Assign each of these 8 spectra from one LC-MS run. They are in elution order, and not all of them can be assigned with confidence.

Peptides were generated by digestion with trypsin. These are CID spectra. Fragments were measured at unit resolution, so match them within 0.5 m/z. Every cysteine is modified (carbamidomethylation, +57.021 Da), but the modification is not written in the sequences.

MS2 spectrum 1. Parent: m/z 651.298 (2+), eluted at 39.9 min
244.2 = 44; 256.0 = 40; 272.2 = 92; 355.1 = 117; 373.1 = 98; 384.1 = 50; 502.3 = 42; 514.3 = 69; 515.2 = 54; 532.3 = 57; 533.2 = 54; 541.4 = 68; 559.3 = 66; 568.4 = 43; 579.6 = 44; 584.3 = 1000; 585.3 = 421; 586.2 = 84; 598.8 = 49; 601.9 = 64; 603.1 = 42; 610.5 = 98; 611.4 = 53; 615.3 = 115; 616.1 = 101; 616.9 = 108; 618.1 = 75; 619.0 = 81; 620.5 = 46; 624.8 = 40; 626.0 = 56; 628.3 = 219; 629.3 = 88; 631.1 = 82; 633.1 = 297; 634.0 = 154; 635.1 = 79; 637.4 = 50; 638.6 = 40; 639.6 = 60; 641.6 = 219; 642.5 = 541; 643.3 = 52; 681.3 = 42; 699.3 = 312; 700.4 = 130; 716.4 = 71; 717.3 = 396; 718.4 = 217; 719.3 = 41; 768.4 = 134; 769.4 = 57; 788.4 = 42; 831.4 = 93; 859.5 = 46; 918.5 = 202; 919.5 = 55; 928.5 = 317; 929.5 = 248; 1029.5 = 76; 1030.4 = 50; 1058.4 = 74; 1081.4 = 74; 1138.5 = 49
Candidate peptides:
1. YGYSDTLEEPK | 0.99
Chemical formula: C58H84N12O22 | Cleavages seen: 9 of 10 | Order not fixed by the main ion series: P10-K11
Peak labels: y2 = 244.2; y3 = 373.1; b3 = 384.1; y4 = 502.3; y9^2+ = 541.4; b5 = 586.2; y5 = 615.3; p-H2O^2+ = 642.5; y6-NH3 = 699.3; y6-NH3 isotope = 700.4; y6 = 716.4; y7 = 831.4; y8 = 918.5; y8 isotope = 919.5; b9 = 1058.4; y10 = 1138.5

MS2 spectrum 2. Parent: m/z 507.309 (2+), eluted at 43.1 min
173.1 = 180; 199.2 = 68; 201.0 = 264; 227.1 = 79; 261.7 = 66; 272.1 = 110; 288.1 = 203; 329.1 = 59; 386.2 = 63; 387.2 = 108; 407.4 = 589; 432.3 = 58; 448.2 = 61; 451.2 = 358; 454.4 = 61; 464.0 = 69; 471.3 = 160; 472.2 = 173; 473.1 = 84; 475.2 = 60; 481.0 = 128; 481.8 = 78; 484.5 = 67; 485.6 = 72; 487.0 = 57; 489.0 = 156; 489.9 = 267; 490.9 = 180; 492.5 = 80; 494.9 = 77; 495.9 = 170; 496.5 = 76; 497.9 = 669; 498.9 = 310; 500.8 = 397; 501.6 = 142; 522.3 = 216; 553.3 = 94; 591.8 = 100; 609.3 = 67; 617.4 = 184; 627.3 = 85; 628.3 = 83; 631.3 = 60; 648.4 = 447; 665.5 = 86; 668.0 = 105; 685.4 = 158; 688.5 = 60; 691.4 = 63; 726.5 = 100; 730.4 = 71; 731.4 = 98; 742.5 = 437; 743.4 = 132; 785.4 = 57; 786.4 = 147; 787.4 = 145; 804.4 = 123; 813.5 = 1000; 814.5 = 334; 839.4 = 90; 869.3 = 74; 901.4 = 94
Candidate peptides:
1. SLAGGQLVLR | 0.99
Chemical formula: C44H80N14O13 | Cleavages seen: 8 of 9 | Order not fixed by the main ion series: Q6-L7
Peak labels: a2 = 173.1; b2 = 201.0; b3 = 272.1; y2 = 288.1; b4 = 329.1; b5 = 386.2; y3 = 387.2; y8^2+ = 407.4; y9^2+ = 464.0; p-H2O^2+ = 497.9; b7-H2O = 609.3; b7 = 627.3; y5 = 628.3; y6 = 685.4; b8 = 726.5; y7 = 742.5; y7 isotope = 743.4; y8 = 813.5; y8 isotope = 814.5; b9 = 839.4

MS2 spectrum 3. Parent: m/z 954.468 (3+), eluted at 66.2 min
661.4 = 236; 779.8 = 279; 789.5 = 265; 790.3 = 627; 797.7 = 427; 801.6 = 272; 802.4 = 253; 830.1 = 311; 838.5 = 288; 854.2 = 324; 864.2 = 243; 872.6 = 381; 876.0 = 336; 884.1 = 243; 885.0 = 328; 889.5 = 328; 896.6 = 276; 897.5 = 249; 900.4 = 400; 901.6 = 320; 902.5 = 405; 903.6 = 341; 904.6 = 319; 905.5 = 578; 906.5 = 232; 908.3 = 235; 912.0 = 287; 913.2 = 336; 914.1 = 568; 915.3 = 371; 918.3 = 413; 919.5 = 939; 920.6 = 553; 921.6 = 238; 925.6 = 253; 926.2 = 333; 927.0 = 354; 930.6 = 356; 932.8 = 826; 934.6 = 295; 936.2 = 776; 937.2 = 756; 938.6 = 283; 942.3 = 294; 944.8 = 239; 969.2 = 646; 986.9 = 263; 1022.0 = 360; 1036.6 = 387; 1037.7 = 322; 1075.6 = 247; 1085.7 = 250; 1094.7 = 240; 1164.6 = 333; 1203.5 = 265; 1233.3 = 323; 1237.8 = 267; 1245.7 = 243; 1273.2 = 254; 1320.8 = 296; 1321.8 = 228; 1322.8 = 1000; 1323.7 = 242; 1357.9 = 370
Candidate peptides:
1. AVLINAGQANAATGDAGYQDAVDSAEAVAK | 0.90
Chemical formula: C120H193N35O46 | Cleavages seen: 10 of 29 | Order not fixed by the main ion series: A1-I4, N5-A9, N10-A12, T13-Y18, D20-A21, D23-E26, A29-K30
Peak labels: y8 = 790.3; b18^2+ = 830.1; b9 = 838.5; y9 = 889.5; b10-H2O = 934.6; b21^2+ = 986.9; b22^2+ = 1036.6; y11 = 1075.6; b12 = 1094.7; y12 = 1203.5; y26^2+ = 1233.3; b26^2+ = 1237.8; b27^2+ = 1273.2; b28^2+ = 1322.8

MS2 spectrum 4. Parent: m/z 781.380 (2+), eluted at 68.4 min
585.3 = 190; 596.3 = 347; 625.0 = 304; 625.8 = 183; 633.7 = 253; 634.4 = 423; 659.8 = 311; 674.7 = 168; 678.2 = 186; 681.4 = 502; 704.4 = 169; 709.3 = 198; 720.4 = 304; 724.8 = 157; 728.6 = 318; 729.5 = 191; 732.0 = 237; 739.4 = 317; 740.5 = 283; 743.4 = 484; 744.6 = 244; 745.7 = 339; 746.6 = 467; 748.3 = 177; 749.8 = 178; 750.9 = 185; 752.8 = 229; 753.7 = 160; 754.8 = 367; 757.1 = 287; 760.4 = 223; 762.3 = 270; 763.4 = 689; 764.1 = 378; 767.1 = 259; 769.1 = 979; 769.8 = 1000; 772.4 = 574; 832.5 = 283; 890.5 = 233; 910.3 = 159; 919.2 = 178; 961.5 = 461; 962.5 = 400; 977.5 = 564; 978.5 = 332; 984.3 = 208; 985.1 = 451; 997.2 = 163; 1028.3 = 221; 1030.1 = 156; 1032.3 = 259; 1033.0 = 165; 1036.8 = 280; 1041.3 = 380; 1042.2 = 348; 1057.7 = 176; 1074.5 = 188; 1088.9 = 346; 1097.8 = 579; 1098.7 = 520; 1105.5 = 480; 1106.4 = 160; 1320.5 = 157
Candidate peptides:
1. LEDVQSFFTQYGK | 0.90
Chemical formula: C72H104N16O23 | Cleavages seen: 5 of 12 | Order not fixed by the main ion series: L1-V4, T9-K13
Peak labels: b5 = 585.3; y5 = 596.3; y6 = 743.4; y6 isotope = 744.6; p-H2O^2+ = 772.4; y7 = 890.5; y8 = 977.5; y8 isotope = 978.5; y9 = 1105.5; y9 isotope = 1106.4

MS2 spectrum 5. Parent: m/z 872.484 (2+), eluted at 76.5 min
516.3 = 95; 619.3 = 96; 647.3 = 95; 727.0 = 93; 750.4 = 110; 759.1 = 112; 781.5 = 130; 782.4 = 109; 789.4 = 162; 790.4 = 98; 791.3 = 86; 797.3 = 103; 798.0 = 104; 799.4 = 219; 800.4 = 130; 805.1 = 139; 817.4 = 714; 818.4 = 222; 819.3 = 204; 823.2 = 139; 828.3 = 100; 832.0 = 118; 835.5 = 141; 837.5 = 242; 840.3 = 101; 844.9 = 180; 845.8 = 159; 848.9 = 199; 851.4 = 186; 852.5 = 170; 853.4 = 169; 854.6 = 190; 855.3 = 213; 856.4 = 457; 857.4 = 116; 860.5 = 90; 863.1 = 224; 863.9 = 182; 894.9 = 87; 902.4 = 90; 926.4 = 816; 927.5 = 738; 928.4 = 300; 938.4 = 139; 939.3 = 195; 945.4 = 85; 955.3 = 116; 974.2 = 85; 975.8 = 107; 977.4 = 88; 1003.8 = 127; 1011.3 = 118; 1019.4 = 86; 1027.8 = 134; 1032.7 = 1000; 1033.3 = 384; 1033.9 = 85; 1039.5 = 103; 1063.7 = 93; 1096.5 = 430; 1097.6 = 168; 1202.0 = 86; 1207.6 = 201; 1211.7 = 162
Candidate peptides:
1. SFGIGAANVAGPILESIK | 0.90
Chemical formula: C79H130N20O24 | Cleavages seen: 5 of 17 | Order not fixed by the main ion series: S1-G3, I4-A6, A7-V9, P12-K18
Peak labels: y15^2+ = 727.0; y7 = 799.4; y7 isotope = 800.4; b9 = 817.4; b9 isotope = 818.4; y8 = 856.4; y8 isotope = 857.4; y9 = 927.5; y9 isotope = 928.4; b11 = 945.4; y12 = 1211.7

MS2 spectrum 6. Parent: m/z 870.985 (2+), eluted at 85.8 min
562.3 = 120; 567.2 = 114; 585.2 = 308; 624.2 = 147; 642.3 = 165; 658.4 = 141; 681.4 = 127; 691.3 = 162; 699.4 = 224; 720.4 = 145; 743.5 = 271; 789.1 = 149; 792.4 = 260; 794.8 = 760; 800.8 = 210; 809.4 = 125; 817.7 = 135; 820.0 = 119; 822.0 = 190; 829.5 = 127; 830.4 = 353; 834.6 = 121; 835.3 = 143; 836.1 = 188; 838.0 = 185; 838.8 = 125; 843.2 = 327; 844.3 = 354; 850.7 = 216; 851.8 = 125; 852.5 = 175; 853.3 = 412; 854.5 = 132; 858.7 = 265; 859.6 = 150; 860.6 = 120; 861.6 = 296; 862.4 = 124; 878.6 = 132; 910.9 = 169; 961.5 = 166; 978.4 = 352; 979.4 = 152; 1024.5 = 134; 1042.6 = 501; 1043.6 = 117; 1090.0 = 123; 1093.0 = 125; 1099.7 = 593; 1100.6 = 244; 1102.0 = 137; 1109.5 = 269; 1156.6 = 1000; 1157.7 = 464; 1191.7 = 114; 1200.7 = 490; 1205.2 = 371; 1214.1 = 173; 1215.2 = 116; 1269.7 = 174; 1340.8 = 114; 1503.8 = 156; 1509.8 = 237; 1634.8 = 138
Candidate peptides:
1. DSVVALGGPTWTVLLGR | 0.99
Chemical formula: C79H129N21O23 | Cleavages seen: 9 of 16 | Order not fixed by the main ion series: D1-V3, P9-T10, T12-L15, G16-R17
Peak labels: b6-H2O = 567.2; b6 = 585.2; b7-H2O = 624.2; b7 = 642.3; y6 = 658.4; b8-H2O = 681.4; b8 = 699.4; y14^2+ = 720.4; y7 = 844.3; y9-H2O = 1024.5; y9 = 1042.6; y9 isotope = 1043.6; y10 = 1099.7; y10 isotope = 1100.6; y11 = 1156.6; y11 isotope = 1157.7; y12 = 1269.7; y13 = 1340.8; b15 = 1509.8

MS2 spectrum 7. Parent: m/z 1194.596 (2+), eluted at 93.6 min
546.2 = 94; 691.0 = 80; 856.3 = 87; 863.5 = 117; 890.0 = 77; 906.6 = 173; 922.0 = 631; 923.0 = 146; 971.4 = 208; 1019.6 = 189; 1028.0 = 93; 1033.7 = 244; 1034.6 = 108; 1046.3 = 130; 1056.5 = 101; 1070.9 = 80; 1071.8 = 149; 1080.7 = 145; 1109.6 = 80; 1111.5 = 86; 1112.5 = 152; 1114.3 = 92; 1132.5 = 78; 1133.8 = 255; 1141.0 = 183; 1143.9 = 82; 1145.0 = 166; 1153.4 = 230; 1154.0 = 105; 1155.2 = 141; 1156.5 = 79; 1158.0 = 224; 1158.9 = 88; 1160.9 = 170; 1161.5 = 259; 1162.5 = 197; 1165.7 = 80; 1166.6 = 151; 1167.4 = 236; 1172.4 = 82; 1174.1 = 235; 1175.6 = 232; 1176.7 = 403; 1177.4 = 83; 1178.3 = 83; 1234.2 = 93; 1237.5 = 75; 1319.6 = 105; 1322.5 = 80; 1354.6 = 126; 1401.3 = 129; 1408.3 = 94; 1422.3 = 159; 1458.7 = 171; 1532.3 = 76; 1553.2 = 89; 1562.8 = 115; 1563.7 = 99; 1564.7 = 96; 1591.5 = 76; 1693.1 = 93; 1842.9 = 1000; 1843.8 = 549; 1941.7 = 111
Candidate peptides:
1. FEAVVPFM[Oxidation]GESVTDGTLANFLK | 0.60
2. something unlisted | 0.40
Peak labels: b5 = 546.2; y8 = 863.5; y17^2+ = 922.0; y18^2+ = 971.4; y20^2+ = 1056.5; y17 = 1842.9; y17 isotope = 1843.8

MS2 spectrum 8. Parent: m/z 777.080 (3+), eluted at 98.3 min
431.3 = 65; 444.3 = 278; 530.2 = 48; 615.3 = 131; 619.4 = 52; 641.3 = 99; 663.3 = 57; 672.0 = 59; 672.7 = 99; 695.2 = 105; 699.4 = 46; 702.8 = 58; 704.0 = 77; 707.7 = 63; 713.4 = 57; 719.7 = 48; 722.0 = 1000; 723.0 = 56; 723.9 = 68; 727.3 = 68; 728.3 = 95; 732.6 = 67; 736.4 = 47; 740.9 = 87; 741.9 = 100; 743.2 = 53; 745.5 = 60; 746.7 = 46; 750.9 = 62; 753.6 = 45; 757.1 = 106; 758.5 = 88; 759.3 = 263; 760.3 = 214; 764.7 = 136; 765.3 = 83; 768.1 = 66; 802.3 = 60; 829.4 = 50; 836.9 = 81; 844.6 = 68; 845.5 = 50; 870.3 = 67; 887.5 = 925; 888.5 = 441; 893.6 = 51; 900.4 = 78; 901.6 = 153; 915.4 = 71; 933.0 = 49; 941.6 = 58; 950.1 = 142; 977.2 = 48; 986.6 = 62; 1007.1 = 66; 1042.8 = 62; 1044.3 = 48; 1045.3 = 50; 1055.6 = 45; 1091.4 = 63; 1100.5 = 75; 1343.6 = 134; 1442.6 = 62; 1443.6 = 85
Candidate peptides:
1. ELDGLLSDDSLANVPFLVLGNK | 0.90
Chemical formula: C104H169N25O35 | Cleavages seen: 9 of 21 | Order not fixed by the main ion series: E1-L5, D8-S10, L11-A12, P15-L17, L19-K22
Peak labels: y4 = 431.3; y8^2+ = 444.3; b12^2+ = 615.3; b6 = 641.3; b13-H2O^2+ = 663.3; b13^2+ = 672.7; b14^2+ = 722.0; b7 = 728.3; y8 = 887.5; y8 isotope = 888.5; b17^2+ = 900.4; y17^2+ = 901.6; b18^2+ = 950.1; b10 = 1045.3; b13 = 1343.6; b14 = 1442.6